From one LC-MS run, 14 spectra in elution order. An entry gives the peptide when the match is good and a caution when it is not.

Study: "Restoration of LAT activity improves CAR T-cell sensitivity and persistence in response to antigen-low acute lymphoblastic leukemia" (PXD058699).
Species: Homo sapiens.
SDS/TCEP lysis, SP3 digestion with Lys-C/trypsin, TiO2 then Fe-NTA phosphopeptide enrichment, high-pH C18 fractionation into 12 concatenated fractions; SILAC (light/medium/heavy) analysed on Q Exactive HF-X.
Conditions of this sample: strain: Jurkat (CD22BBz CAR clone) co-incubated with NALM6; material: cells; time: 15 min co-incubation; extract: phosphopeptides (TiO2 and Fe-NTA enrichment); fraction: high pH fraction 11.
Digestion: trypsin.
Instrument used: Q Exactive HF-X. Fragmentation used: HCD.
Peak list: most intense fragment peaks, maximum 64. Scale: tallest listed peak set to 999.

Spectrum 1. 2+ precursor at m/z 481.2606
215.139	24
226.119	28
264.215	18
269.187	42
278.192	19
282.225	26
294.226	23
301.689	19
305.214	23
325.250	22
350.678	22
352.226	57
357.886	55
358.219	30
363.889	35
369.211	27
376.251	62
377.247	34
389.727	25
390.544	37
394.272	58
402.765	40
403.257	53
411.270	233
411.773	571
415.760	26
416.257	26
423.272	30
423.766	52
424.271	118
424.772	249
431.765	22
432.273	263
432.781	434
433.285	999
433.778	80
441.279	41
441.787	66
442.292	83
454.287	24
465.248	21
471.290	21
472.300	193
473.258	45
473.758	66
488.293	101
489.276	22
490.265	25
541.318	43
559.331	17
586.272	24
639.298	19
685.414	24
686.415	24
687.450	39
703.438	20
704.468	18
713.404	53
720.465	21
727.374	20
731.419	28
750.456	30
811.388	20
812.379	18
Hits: {"LER[+6.0201]T[+79.9663]PQK[+4.0251]": "tentative, 40%"}
What each peak is: 215.139 -> a2; 376.251 -> y3; 432.273 -> parent-H3PO4^2; 488.293 -> b4-H3PO4; 586.272 -> b4; 713.404 -> b6-H3PO4; 750.456 -> y6-H3PO4; 811.388 -> b6

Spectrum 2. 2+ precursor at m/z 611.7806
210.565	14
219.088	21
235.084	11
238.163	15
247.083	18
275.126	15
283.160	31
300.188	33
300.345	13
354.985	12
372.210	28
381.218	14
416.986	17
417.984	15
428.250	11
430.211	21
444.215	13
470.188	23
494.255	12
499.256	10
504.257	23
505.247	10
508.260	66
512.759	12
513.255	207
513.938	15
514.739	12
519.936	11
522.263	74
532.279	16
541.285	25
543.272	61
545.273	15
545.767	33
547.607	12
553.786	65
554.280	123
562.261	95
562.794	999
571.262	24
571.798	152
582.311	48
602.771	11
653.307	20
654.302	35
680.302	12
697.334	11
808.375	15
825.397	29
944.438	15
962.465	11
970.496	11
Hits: {"HR[+6.0201]QDS[+79.9663]FQGR[+6.0201]": "fairly confident, 90%"}
Error: +1.9 ppm
Backbone bonds with an ion: 4 of 8
From protein: Phosphatase and actin regulator 3 (PHACTR3, Q96KR7)
What each peak is: 238.163 -> y2; 283.160 -> b2-NH3; 300.188 -> b2; 428.250 -> b3; 444.215 -> b7-H3PO4^2; 494.255 -> y8-H3PO4^2; 543.272 -> b4; 562.794 -> parent-H3PO4^2; 582.311 -> y5-H3PO4; 602.771 -> parent-H2O^2; 697.334 -> y6-H3PO4; 825.397 -> y7-H3PO4; 944.438 -> b8-H3PO4

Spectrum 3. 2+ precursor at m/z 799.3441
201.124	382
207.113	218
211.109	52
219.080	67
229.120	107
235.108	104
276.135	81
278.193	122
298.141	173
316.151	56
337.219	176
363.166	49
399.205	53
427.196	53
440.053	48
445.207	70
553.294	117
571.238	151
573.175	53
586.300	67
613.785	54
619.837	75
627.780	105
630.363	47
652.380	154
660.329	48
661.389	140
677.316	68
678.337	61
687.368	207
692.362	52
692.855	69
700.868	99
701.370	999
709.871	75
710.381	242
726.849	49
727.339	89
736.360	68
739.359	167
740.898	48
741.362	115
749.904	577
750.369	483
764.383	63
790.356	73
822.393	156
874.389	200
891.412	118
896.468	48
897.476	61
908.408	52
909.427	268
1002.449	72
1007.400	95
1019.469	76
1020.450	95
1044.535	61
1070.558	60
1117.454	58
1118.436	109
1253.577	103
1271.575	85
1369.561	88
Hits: {"EVSFQST[+79.9663]GESEWK[+4.0251]": "fairly confident, 85%", "EVSFQS[+79.9663]TGESEWK[+4.0251]": "doubtful, 15%"}
Error: +5.6 ppm
Backbone bonds with an ion: 6 of 12
From protein: Complement component 1 Q subcomponent-binding protein, mitochondrial (C1QBP, Q07021)
What each peak is (first sequence): 201.124 -> a2; 211.109 -> b2-H2O; 229.120 -> b2; 298.141 -> b3-H2O; 316.151 -> b3; 337.219 -> y2; 363.166 -> internal-SFQ; 445.207 -> b4-H2O; 553.294 -> y4; 739.359 -> y6; 822.393 -> y7-H3PO4; 909.427 -> y8-H3PO4; 1007.400 -> y8; 1117.454 -> y9-H2O; 1118.436 -> y9-NH3; 1369.561 -> y11

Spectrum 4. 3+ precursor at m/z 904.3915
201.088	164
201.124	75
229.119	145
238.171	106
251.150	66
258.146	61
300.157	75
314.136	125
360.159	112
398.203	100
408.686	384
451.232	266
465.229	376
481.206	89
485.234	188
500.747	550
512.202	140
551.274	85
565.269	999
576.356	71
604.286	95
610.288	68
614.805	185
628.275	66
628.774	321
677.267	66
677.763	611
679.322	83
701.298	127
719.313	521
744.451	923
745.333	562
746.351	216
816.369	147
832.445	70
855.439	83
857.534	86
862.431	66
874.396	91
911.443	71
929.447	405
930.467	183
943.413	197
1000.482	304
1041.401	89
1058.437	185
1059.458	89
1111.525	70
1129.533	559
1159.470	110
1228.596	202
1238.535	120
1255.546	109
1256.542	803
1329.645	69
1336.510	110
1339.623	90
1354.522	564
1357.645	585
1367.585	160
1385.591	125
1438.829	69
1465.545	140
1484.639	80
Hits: {"HTHLDDPIAEVEPTDS[+79.9663]EPYSC[+57.0215]SK[+4.0251]": "confident, 99%"}
Error: +4.4 ppm
Backbone bonds with an ion: 13 of 22
From protein: Rap guanine nucleotide exchange factor 6 (RAPGEF6, Q8TEU7)
What each peak is: 201.088 -> internal-AE; 201.124 -> internal-LD-CO; 229.119 -> internal-LD; 238.171 -> y2; 251.150 -> internal-HL; 300.157 -> internal-AEV; 314.136 -> internal-PTD; 360.159 -> b6^2; 398.203 -> y3; 408.686 -> b7^2; 465.229 -> b8^2; 481.206 -> internal-HLDD; 485.234 -> y4; 500.747 -> b9^2; 512.202 -> y8-H2O^2; 565.269 -> b10^2; 604.286 -> b5; 614.805 -> b11^2; 628.774 -> y11-H3PO4^2; 677.763 -> y11^2; 679.322 -> b12^2; 701.298 -> b6-H2O; 719.313 -> b6; 816.369 -> b7; 874.396 -> y7; 911.443 -> b8-H2O; 929.447 -> b8; 943.413 -> y8-H3PO4; 1000.482 -> b9; 1041.401 -> y8; 1058.437 -> y9-H3PO4; 1111.525 -> b10-H2O; 1129.533 -> b10; 1228.596 -> b11; 1256.542 -> y11-H3PO4; 1329.645 -> a12; 1336.510 -> y11-H2O; 1339.623 -> b12-H2O; 1354.522 -> y11; 1357.645 -> b12; 1385.591 -> y12-H3PO4; 1465.545 -> y12-H2O; 1484.639 -> y13-H3PO4

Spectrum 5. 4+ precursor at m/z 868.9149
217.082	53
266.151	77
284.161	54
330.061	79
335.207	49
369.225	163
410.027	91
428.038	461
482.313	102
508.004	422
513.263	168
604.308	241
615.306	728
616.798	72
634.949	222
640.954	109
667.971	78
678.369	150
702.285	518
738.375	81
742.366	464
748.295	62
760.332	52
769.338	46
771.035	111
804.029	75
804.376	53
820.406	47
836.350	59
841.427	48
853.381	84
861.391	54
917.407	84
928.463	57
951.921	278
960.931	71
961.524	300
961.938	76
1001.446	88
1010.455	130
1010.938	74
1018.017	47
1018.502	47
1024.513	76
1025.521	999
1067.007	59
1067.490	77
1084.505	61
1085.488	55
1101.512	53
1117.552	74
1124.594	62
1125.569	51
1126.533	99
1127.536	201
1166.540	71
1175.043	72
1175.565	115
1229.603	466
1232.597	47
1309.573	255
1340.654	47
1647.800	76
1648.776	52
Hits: no peptide assigned

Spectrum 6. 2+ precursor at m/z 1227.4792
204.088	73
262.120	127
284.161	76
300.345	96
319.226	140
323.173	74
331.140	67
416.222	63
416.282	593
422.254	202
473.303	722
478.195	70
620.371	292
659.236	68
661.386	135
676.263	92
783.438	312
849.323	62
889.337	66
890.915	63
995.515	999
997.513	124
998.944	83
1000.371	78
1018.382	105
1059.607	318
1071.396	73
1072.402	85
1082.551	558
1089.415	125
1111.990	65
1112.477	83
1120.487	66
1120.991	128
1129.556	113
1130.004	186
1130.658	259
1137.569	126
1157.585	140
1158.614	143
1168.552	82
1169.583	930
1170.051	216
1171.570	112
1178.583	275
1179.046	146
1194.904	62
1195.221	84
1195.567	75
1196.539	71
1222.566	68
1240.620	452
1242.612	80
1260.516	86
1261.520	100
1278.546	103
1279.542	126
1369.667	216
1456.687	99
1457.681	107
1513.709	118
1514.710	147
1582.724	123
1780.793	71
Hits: {"FNSES[+79.9663]ES[+79.9663]GSEASSPDYFGPPAK[+4.0251]": "fairly confident, 85%", "FNS[+79.9663]ESES[+79.9663]GSEASSPDYFGPPAK[+4.0251]": "doubtful, 10%"}
Error: +6.2 ppm
Backbone bonds with an ion: 14 of 21
From protein: HIRA-interacting protein 3 (HIRIP3, Q9BW71)
What each peak is (first sequence): 262.120 -> b2; 319.226 -> y3; 323.173 -> internal-GPPA; 331.140 -> b3-H2O; 416.282 -> y4; 473.303 -> y5; 478.195 -> b4; 620.371 -> y6; 676.263 -> b6-H3PO4; 783.438 -> y7; 995.515 -> y9; 1082.551 -> y10; 1169.583 -> y11; 1240.620 -> y12; 1369.667 -> y13; 1456.687 -> y14; 1457.681 -> y14 iso1; 1513.709 -> y15; 1514.710 -> y15 iso1; 1582.724 -> y16-H3PO4

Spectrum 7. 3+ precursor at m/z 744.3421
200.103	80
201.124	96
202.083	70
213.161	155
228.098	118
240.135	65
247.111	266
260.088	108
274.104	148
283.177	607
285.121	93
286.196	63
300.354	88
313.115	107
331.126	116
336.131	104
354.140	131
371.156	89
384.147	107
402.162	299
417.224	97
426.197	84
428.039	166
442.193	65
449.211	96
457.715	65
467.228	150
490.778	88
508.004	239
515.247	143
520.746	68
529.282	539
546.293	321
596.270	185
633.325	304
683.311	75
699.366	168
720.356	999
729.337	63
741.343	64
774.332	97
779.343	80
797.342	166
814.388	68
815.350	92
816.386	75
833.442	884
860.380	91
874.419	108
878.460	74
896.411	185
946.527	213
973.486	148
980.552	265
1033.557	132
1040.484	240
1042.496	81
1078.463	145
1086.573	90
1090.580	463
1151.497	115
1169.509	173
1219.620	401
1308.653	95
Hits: {"S[+79.9663]SAGSLESNVEGSIISSPHMR[+6.0201]": "tentative, 45%", "SS[+79.9663]AGSLESNVEGSIISSPHMR[+6.0201]": "doubtful, 35%", "SSAGS[+79.9663]LESNVEGSIISSPHMR[+6.0201]": "doubtful, 10%", "SSAGSLES[+79.9663]NVEGSIISSPHMR[+6.0201]": "doubtful, 10%"}
From protein: Isoform 3 of IQ motif and SEC7 domain-containing protein 1 (IQSEC1, Q6DN90-3)
What each peak is (first sequence): 228.098 -> b3-H3PO4; 274.104 -> internal-EGS; 285.121 -> b4-H3PO4; 313.115 -> internal-ESN-H2O; 331.126 -> internal-ESN; 417.224 -> y7^2; 546.293 -> y4; 633.325 -> y5; 720.356 -> y6; 815.350 -> b9-H3PO4; 833.442 -> y7; 946.527 -> y8; 1033.557 -> y9; 1090.580 -> y10; 1219.620 -> y11

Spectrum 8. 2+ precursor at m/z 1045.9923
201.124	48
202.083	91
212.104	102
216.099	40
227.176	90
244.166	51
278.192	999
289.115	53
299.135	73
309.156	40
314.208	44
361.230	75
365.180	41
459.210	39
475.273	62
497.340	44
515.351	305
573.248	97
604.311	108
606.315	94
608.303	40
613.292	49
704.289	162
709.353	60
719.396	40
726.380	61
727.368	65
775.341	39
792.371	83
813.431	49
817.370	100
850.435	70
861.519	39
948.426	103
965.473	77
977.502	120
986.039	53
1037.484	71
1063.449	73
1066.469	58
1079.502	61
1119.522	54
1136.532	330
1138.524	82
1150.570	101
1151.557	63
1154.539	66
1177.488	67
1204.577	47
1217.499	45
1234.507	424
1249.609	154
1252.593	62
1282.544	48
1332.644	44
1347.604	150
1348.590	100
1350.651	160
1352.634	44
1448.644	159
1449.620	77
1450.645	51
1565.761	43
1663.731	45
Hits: {"LLSNSQTLGNDMLMNT[+79.9663]PR[+6.0201]": "confident, 99%"}
Error: +3.2 ppm
Backbone bonds with an ion: 14 of 17
From protein: TIMELESS-interacting protein (TIPIN, Q9BVW5)
What each peak is: 201.124 -> internal-LS; 202.083 -> internal-SN; 216.099 -> internal-SQ; 227.176 -> b2; 278.192 -> y2; 289.115 -> internal-SNS; 314.208 -> b3; 361.230 -> y3-H3PO4; 459.210 -> y3; 475.273 -> y4-H3PO4; 573.248 -> y4; 606.315 -> y5-H3PO4; 704.289 -> y5; 719.396 -> y6-H3PO4; 726.380 -> b7-H2O; 727.368 -> b7-NH3; 817.370 -> y6; 850.435 -> y7-H3PO4; 948.426 -> y7; 965.473 -> y8-H3PO4; 1037.484 -> parent-NH3^2; 1063.449 -> y8; 1079.502 -> y9-H3PO4; 1136.532 -> y10-H3PO4; 1177.488 -> y9; 1217.499 -> y10-NH3; 1234.507 -> y10; 1249.609 -> y11-H3PO4; 1347.604 -> y11; 1350.651 -> y12-H3PO4; 1448.644 -> y12; 1565.761 -> y14-H3PO4; 1663.731 -> y14

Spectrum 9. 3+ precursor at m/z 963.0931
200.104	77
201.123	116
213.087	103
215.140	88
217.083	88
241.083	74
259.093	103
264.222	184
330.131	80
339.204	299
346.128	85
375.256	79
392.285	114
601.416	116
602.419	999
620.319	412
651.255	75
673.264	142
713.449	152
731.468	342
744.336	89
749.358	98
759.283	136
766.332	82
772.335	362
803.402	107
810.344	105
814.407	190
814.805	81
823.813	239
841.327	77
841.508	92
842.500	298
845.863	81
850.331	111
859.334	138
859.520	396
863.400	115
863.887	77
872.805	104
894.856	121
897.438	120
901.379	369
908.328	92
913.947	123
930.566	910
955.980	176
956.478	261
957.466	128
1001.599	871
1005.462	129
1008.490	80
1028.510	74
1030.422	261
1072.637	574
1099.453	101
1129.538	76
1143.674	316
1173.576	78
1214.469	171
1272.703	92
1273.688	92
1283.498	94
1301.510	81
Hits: {"DIR[+6.0201]S[+79.9663]DVEES[+79.9663]DSSEEAAAAQEPLQLK[+4.0251]": "fairly confident, 90%", "DIR[+6.0201]S[+79.9663]DVEESDS[+79.9663]SEEAAAAQEPLQLK[+4.0251]": "doubtful, 5%"}
Error: +4.2 ppm
Backbone bonds with an ion: 14 of 24
From protein: Ceramide synthase 4 (CERS4, Q9HA82)
What each peak is (first sequence): 200.104 -> internal-AQ; 201.123 -> a2; 217.083 -> internal-SE; 241.083 -> internal-EE-H2O; 259.093 -> internal-EE; 264.222 -> y2; 330.131 -> internal-R[+6.0201]S[+79.9663]; 339.204 -> internal-PLQ; 346.128 -> internal-SEE; 375.256 -> y3-NH3; 392.285 -> y3; 602.419 -> y5; 651.255 -> b11-H3PO4^2; 673.264 -> b5; 713.449 -> y6-H2O; 731.468 -> y6; 759.283 -> b13-H3PO4^2; 772.335 -> b6; 803.402 -> b7-H3PO4; 823.813 -> b14-H3PO4^2; 841.508 -> y7-H2O; 842.500 -> y7-NH3; 859.334 -> b15-H3PO4^2; 859.520 -> y7; 872.805 -> b14^2; 894.856 -> b16-H3PO4^2; 901.379 -> b7; 908.328 -> b15^2; 930.566 -> y8; 1001.599 -> y9; 1030.422 -> b8; 1072.637 -> y10; 1099.453 -> b9-H3PO4; 1143.674 -> y11; 1214.469 -> b10-H3PO4; 1272.703 -> y12; 1301.510 -> b11-H3PO4

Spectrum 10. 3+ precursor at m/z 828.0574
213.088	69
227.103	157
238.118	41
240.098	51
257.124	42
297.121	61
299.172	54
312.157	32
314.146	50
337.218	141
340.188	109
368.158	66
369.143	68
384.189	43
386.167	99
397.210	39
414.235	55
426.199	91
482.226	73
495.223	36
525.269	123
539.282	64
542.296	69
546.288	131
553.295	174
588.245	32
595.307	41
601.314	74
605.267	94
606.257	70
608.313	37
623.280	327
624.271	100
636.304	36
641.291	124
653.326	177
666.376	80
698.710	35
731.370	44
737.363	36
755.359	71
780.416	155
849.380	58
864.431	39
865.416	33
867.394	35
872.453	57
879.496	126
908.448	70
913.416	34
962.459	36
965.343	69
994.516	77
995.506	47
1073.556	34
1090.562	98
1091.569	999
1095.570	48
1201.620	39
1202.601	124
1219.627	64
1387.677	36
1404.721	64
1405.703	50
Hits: {"QSST[+79.9663]PSAPELGQQPDVNISEWK[+4.0251]": "tentative, 40%", "QSSTPS[+79.9663]APELGQQPDVNISEWK[+4.0251]": "doubtful, 25%", "QSS[+79.9663]TPSAPELGQQPDVNISEWK[+4.0251]": "doubtful, 20%", "QS[+79.9663]STPSAPELGQQPDVNISEWK[+4.0251]": "doubtful, 10%"}
From protein: Phosphorylase b kinase regulatory subunit beta (PHKB, Q93100)
What each peak is (first sequence): 213.088 -> internal-PD; 227.103 -> internal-PE; 257.124 -> internal-QQ; 299.172 -> internal-LGQ; 312.157 -> internal-PDV; 314.146 -> internal-GQQ; 337.218 -> y2; 340.188 -> internal-PEL; 386.167 -> b4-H3PO4; 397.210 -> internal-PELG; 414.235 -> internal-VNIS; 426.199 -> internal-PDVN; 482.226 -> internal-PSAPE; 525.269 -> internal-PELGQ; 539.282 -> internal-PDVNI; 546.288 -> y9^2; 553.295 -> y4; 595.307 -> internal-PSAPEL; 601.314 -> y10-H2O^2; 641.291 -> b7-H3PO4; 653.326 -> internal-PELGQQ; 666.376 -> y5; 780.416 -> y6; 867.394 -> b9-H3PO4; 872.453 -> y15^2; 879.496 -> y7; 994.516 -> y8; 1073.556 -> y9-H2O; 1091.569 -> y9; 1201.620 -> y10-H2O; 1202.601 -> y10-NH3; 1219.627 -> y10; 1387.677 -> y12-NH3; 1404.721 -> y12

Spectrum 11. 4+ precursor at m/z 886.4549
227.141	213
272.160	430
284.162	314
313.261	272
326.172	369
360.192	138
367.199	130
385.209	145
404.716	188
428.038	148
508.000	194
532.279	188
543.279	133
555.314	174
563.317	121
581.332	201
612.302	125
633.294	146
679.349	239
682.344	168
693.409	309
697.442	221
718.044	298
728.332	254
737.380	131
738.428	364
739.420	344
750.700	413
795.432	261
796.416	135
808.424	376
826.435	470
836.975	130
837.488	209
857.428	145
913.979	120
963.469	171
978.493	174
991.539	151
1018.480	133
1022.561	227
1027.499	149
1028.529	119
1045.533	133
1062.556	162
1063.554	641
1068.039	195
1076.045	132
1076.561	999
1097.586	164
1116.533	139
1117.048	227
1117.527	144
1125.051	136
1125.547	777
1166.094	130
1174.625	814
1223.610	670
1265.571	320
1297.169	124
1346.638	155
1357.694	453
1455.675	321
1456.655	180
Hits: {"SALPVSPSISSAPVPVEIENLPQS[+79.9663]PGTDQHDR[+6.0201]K[+4.0251]": "fairly confident, 90%"}
Error: +5.8 ppm
Backbone bonds with an ion: 10 of 32
From protein: Band 4.1-like protein 5 (EPB41L5, Q9HCM4)
What each peak is: 272.160 -> b3; 284.162 -> internal-PVS; 313.261 -> y2; 326.172 -> internal-PVE; 385.209 -> internal-SPSI; 404.716 -> y6^2; 532.279 -> y9^2; 543.279 -> internal-PSISSA; 555.314 -> b6; 581.332 -> internal-PVSPSI; 679.349 -> y12-H3PO4^2; 682.344 -> internal-PVEIEN; 693.409 -> y5; 728.332 -> y12^2; 750.700 -> y19^3; 808.424 -> y6; 857.428 -> y15-H3PO4^2; 913.979 -> y16-H3PO4^2; 978.493 -> y17-H3PO4^2; 1018.480 -> y17-H2O^2; 1027.499 -> y17^2; 1045.533 -> y9-H2O; 1063.554 -> y9; 1076.561 -> y19-H3PO4^2; 1097.586 -> b12; 1116.533 -> y19-H2O^2; 1117.048 -> y19-NH3^2; 1125.547 -> y19^2; 1166.094 -> y20-H2O^2; 1174.625 -> y21-H3PO4^2; 1223.610 -> y21^2; 1297.169 -> y24-H3PO4^2; 1357.694 -> y12-H3PO4; 1455.675 -> y12

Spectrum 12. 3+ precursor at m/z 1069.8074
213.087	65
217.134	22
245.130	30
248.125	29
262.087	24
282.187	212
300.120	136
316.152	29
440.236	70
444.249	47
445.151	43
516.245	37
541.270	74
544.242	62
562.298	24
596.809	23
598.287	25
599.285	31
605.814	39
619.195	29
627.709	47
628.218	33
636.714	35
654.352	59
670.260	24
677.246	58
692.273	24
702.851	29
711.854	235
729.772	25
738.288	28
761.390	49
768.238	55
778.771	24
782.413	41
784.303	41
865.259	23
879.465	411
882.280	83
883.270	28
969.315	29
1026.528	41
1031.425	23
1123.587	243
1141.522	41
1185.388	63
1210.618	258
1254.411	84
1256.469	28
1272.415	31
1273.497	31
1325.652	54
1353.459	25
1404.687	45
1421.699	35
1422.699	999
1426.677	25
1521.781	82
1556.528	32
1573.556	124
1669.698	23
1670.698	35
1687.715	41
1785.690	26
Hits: {"TC[+57.0215]NS[+79.9663]PQNSTDSVSDIVPDSPFPGALGSDTR[+6.0201]": "confident, 98%"}
Error: +6.1 ppm
Backbone bonds with an ion: 18 of 29
From protein: Ubiquitin carboxyl-terminal hydrolase 10 (USP10, Q14694)
What each peak is: 213.087 -> internal-PD; 217.134 -> internal-PF-CO; 245.130 -> internal-PF; 262.087 -> b2; 282.187 -> y2; 300.120 -> internal-PDS; 316.152 -> internal-SDI; 440.236 -> y9^2; 445.151 -> b4-H3PO4; 541.270 -> y5; 544.242 -> internal-PDSPF; 562.298 -> y11^2; 596.809 -> y12-H2O^2; 605.814 -> y12^2; 654.352 -> y6; 670.260 -> b6-H3PO4; 702.851 -> y14-H2O^2; 711.854 -> y14^2; 761.390 -> y15^2; 768.238 -> b6; 782.413 -> y8; 784.303 -> b7-H3PO4; 865.259 -> b7-NH3; 879.465 -> y9; 882.280 -> b7; 969.315 -> b8; 1026.528 -> y10; 1123.587 -> y11; 1185.388 -> b10; 1210.618 -> y12; 1254.411 -> b11-H2O; 1272.415 -> b11; 1325.652 -> y13; 1404.687 -> y14-H2O; 1422.699 -> y14; 1521.781 -> y15; 1556.528 -> b14-NH3; 1573.556 -> b14; 1687.715 -> b16-H3PO4; 1785.690 -> b16

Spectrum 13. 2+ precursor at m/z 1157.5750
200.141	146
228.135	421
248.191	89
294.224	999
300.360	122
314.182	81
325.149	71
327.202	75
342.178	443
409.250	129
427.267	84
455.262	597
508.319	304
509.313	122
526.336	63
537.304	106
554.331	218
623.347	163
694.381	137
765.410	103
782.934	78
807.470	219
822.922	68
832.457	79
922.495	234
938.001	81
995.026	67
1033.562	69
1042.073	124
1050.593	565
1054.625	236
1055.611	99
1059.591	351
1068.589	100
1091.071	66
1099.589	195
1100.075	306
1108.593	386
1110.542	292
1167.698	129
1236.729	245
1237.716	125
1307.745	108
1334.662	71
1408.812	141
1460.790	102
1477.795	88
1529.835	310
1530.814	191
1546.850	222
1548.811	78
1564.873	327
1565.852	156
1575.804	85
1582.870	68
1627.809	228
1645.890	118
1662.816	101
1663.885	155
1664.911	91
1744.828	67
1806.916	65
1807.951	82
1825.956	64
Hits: {"NLNLVSS[+79.9663]TAS[+79.9663]IK[+4.0251]DLADVDLR[+6.0201]": "leaning, 70%", "NLNLVS[+79.9663]STAS[+79.9663]IK[+4.0251]DLADVDLR[+6.0201]": "doubtful, 25%"}
From protein: Rho GTPase-activating protein 35 (ARHGAP35, Q9NRY4)
What each peak is (first sequence): 200.141 -> a2; 228.135 -> b2; 294.224 -> y2; 314.182 -> a3; 325.149 -> b3-NH3; 327.202 -> internal-NLV; 342.178 -> b3; 409.250 -> y3; 427.267 -> a4; 455.262 -> b4; 508.319 -> y4; 526.336 -> a5; 537.304 -> b5-NH3; 554.331 -> b5; 623.347 -> y5; 694.381 -> y6; 807.470 -> y7; 922.495 -> y8; 938.001 -> y17-H3PO4^2; 995.026 -> y18-H3PO4^2; 1054.625 -> y9; 1108.593 -> parent-H3PO4^2; 1167.698 -> y10; 1236.729 -> y11-H3PO4; 1408.812 -> y13-H3PO4; 1575.804 -> y14-H3PO4

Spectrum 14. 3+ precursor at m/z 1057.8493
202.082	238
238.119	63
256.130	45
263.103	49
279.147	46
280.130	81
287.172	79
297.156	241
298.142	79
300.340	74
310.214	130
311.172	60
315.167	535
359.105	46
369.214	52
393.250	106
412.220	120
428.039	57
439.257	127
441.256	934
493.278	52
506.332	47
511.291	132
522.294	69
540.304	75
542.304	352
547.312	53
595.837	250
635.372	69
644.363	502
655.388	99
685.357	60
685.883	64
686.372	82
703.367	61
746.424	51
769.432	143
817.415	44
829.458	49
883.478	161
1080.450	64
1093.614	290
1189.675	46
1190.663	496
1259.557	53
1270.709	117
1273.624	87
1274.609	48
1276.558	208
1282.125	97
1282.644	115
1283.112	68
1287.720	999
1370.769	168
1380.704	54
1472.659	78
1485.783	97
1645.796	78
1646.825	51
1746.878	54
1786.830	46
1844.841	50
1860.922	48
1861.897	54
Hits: {"NSLPVPVLETYNTC[+57.0215]DT[+79.9663]PPPLNNLTPYR[+6.0201]": "fairly confident, 95%"}
Error: +5.3 ppm
Backbone bonds with an ion: 13 of 26
From protein: Actin-binding protein WASF2 (WASF2, Q9Y6W5)
What each peak is: 202.082 -> b2; 287.172 -> a3; 297.156 -> b3-H2O; 298.142 -> b3-NH3; 310.214 -> internal-LPV; 315.167 -> b3; 393.250 -> internal-PVPV; 412.220 -> b4; 439.257 -> internal-PVLE; 441.256 -> y3; 493.278 -> b5-H2O; 506.332 -> internal-PVPVL; 511.291 -> b5; 540.304 -> internal-PVLET; 542.304 -> y4; 547.312 -> y9^2; 595.837 -> y10^2; 644.363 -> y11^2; 655.388 -> y5; 685.883 -> y12-H3PO4^2; 703.367 -> internal-PVLETY; 769.432 -> y6; 883.478 -> y7; 1093.614 -> y9; 1190.663 -> y10; 1287.720 -> y11; 1370.769 -> y12-H3PO4; 1485.783 -> y13-H3PO4; 1746.878 -> y15-H3PO4; 1786.830 -> b16-H3PO4; 1844.841 -> y15; 1860.922 -> y16-H3PO4